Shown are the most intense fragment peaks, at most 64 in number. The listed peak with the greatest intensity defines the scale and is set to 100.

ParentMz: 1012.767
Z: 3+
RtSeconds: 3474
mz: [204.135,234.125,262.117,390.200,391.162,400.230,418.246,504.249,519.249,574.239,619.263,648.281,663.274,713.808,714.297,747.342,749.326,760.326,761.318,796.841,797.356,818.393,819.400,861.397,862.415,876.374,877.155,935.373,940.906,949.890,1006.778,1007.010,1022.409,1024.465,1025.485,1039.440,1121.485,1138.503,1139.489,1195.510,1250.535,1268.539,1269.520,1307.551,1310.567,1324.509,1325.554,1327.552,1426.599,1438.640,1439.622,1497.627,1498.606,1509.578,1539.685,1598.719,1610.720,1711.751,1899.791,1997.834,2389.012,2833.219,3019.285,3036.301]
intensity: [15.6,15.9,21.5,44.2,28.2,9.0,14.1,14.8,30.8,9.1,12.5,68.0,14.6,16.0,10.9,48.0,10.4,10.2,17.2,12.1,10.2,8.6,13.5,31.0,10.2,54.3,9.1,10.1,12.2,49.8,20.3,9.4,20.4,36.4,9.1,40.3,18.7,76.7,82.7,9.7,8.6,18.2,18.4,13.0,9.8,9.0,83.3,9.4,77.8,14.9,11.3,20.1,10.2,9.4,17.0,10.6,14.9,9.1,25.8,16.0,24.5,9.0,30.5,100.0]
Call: NFELDQEYVGNETATGEDYNVEEGEGK - high
Modifications: none | Chemical formula: C128H186N32O54 | Theoretical neutral mass: 3035.2792 Da | Share of listed intensity explained: 79% | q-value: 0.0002 | Order taken from the database: N1-F2, N11-E12, N20-V21, G24-E25, G26-K27
Peak identities: 3036.301: p | 1325.554: y12 | 1139.489: y10 | 1426.599: y13 | 1138.503: b9 | 648.281: y6 | 876.374: b7 | 949.890: y18²⁺ | 747.342: b6 | 390.200: y4 | 1039.440: b8 | 1024.465: y9 | 861.397: y8 | 519.249: y5 | 391.162: b3 | 2389.012: b21 | 262.117: b2 | 1022.409: b8-NH3 | 1006.778: p-H2O³⁺ | 1497.627: y14 | 1121.485: b9-NH3 | 1268.539: y11 | 1539.685: b13 | 713.808: y13²⁺ | 1997.834: y19 | 234.125: a2 | 204.135: y2 | 1438.640: b12 | 1610.720: b14 | 504.249: b4 | 663.274: y12²⁺ | 1307.551: y12-H2O | 619.263: b5 | 940.906: y18-H2O²⁺ | 749.326: y14²⁺ | 1195.510: b10 | 1711.751: b15 | 1250.535: y11-H2O

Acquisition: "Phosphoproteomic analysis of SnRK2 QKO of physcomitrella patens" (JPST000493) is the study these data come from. The sample: organism: Physcomitrella patens. The proteins were cleaved with trypsin. The data come from TripleTOF 5600.